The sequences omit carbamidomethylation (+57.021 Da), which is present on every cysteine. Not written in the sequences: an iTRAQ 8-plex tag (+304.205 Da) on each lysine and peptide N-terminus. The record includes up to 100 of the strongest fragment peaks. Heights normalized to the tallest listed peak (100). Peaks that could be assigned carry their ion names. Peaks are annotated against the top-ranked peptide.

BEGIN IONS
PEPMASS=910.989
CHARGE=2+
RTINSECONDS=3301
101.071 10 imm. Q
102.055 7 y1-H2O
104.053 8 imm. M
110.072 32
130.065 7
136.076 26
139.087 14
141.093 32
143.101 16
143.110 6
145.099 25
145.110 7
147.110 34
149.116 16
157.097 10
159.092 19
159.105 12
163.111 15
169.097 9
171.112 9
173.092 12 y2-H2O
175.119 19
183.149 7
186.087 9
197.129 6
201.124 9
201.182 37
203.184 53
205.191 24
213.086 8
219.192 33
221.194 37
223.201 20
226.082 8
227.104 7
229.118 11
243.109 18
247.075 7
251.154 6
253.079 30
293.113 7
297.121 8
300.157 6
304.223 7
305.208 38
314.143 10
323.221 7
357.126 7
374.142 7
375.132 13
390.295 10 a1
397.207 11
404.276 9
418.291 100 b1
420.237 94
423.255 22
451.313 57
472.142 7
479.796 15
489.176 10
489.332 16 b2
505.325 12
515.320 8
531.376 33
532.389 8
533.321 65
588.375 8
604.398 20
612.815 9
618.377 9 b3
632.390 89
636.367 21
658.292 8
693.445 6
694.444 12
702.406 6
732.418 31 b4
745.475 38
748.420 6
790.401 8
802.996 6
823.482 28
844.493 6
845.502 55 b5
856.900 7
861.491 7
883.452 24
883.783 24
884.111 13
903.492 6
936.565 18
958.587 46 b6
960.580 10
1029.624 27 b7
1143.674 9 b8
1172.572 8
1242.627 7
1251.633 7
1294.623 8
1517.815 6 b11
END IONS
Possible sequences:
1. LAENLLANQMDLAT	99%
PTMs: only the fixed ones | Theoretical neutral mass: 1819.9657 Da | Bonds covered: 9 of 13 | Source protein: V-type proton ATPase subunit C (C7M84_021930, A0A423U854) | Residues: 89-102 | Organism: Penaeus vannamei

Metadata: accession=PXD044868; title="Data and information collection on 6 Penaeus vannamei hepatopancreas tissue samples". The sample was prepared from Penaeus vannamei. Conditions of this sample: material: hepatopancreas; treatment: white spot syndrome virus infection; time: 12 h post infection. The protein sample was treated with trypsin for digestion. Tandem mass spectra were obtained on Q Exactive HF.